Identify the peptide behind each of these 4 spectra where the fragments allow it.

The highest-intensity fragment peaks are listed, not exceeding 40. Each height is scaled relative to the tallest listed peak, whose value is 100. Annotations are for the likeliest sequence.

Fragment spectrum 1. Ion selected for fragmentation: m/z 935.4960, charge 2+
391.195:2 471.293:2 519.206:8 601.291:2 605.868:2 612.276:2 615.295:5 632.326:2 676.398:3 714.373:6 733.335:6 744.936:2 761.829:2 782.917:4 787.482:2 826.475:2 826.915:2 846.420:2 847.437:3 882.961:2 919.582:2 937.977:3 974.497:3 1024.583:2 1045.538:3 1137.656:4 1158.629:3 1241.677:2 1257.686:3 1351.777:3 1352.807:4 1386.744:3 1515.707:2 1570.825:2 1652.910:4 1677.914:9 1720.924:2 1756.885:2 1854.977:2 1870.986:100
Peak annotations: 519.206 -> y4+, 733.335 -> y5+, 846.420 -> y6+, 1515.707 -> y12+, 1756.885 -> y14+, 1024.583 -> b9+, 1137.656 -> b10+, 1351.777 -> b11+, 676.398 -> b11++, 1677.914 -> b13+, 882.961 -> b14++
Ranked matches:
* ILKPTDENLLK[+86.0368]YYSS	90%
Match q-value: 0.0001

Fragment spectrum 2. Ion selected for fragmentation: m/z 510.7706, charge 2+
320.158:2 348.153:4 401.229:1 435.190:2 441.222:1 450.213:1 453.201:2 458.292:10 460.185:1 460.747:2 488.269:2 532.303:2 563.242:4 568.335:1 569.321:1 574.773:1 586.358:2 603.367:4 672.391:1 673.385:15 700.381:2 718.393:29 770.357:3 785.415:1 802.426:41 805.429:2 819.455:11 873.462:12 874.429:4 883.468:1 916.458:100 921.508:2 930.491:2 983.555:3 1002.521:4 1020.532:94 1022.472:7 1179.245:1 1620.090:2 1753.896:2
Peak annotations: 458.292 -> y3+, 586.358 -> y4+, 673.385 -> y5+, 802.426 -> y6+, 873.462 -> y7+, 348.153 -> b3+, 435.190 -> b4+, 563.242 -> b5+, 874.429 -> b7+, 569.321 -> y4-NH3+, 785.415 -> y6-NH3+, 320.158 -> a3+, 1020.532 -> prec+
Ranked matches:
* FAESQPK[+86.0368]K	75%
* FAESQPKK[+86.0368]	10%
These differ only in where the modification sits.

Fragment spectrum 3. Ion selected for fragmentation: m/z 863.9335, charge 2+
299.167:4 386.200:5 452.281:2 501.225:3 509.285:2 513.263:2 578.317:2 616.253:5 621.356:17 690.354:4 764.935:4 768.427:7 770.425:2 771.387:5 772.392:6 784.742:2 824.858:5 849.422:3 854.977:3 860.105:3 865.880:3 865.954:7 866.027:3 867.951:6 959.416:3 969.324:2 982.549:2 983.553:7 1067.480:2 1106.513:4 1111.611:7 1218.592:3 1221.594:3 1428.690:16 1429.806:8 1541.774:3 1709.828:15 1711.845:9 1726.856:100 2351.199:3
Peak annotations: 621.356 -> y5+, 768.427 -> y6+, 982.549 -> y7+, 1111.611 -> y8+, 1428.690 -> y11+, 1541.774 -> y12+, 771.387 -> y12++, 299.167 -> b3+, 386.200 -> b4+, 501.225 -> b5+, 616.253 -> b6+, 959.416 -> b8+, 1106.513 -> b9+
Ranked matches:
* GQLSDDEK[+86.0368]FLFVDK	90%
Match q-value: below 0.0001

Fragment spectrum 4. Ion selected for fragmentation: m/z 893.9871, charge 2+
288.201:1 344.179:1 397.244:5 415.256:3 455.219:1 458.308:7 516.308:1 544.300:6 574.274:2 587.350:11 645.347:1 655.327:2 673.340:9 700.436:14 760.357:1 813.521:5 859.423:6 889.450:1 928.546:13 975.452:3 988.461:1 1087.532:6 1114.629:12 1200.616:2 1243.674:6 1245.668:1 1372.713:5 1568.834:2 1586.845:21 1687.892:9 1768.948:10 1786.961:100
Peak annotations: 288.201 -> y2+, 458.308 -> y4+, 587.350 -> y5+, 700.436 -> y6+, 813.521 -> y7+, 928.546 -> y8+, 1114.629 -> y9+, 1243.674 -> y10+, 1372.713 -> y11+, 1586.845 -> y12+, 1687.892 -> y13+, 415.256 -> b3+, 544.300 -> b4+, 673.340 -> b5+, 859.423 -> b6+, 1087.532 -> b8+, 1200.616 -> b9+, 1568.834 -> y12-H2O+, 397.244 -> b3-H2O+, 655.327 -> b5-H2O+, 645.347 -> a5+, 1786.961 -> prec+, 574.274 -> int(TK[+86.0368]EE)
Ranked matches:
* VTK[+86.0368]EEWDIIEGLIR	90%
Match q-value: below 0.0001

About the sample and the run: Organism: Mus musculus. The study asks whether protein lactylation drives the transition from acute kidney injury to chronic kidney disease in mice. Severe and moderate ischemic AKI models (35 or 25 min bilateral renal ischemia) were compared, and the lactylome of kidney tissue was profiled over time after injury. Proteolysis was carried out with trypsin. The instrument used was timsTOF Pro. These are deconvoluted peaks, so an ion of higher charge, the precursor included, can appear at its 1+ m/z.